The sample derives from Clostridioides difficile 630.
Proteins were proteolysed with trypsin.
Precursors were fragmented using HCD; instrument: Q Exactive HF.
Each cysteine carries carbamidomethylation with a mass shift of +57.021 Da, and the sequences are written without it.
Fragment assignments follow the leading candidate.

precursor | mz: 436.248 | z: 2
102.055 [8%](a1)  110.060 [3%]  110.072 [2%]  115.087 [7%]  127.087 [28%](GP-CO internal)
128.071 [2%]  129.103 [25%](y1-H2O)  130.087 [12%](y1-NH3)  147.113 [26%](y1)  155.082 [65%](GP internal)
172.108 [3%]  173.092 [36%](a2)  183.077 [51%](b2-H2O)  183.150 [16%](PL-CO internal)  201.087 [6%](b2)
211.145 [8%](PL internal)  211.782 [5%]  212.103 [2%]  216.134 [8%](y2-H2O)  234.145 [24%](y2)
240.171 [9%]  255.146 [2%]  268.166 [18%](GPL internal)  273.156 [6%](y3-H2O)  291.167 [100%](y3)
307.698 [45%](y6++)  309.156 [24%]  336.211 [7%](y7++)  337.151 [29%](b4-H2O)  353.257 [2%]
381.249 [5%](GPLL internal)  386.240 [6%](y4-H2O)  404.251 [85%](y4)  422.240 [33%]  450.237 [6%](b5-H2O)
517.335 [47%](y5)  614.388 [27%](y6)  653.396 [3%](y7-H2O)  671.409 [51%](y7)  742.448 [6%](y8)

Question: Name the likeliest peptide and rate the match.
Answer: EAGPLLGSK 0.99